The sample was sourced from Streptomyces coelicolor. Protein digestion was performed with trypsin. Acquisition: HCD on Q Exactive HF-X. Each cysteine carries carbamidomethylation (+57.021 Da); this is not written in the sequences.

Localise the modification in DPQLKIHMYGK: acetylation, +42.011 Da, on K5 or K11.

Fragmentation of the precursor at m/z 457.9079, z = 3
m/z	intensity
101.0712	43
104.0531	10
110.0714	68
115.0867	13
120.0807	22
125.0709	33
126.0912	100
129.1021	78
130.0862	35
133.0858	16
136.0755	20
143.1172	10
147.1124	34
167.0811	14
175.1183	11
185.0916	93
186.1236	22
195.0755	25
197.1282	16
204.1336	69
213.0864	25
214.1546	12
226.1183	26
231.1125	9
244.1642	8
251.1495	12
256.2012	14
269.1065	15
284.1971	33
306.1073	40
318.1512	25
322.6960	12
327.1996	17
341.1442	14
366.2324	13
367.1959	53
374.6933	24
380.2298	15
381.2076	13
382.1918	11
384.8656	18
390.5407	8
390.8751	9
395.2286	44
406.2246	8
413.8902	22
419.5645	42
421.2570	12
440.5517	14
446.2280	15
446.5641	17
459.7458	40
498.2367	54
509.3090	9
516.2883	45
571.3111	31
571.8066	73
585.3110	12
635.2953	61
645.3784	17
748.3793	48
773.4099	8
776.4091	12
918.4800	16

It is on K5, making the peptide DPQLK(+42.01)IHMYGK. ion(s): y2 at 204.1336, y4 at 498.2367 and y5 at 635.2953 | fits: K5 | does not fit: K11.

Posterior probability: 99%
Annotation: immonium Q (101.0712), immonium M (104.0531), immonium H (110.0714), immonium K(ac)-NH3 (126.0912), y1-H2O (129.1021), y1-NH3 (130.0862), immonium Y (136.0755), immonium K(ac) (143.1172), y1 (147.1124), a2 (185.0916), y2-H2O (186.1236), b2-H2O (195.0755), y2 (204.1336), b2 (213.0864), int. PQ (226.1183), int. IH (251.1495), int. LK(+42.01)-CO (256.2012), int. HM (269.1065), int. LK(+42.01) (284.1971), y5++ (318.1512), b3 (341.1442), y3 (367.1959), y6++ (374.6933), int. IHM (382.1918), y10+++ (419.5645), int. K(+42.01)IH (421.2570), y7++ (459.7458), y4 (498.2367), int. PQLK(+42.01) (509.3090), y8++ (516.2883), y9-NH3++ (571.8066), y5 (635.2953), y6 (748.3793), y7 (918.4800)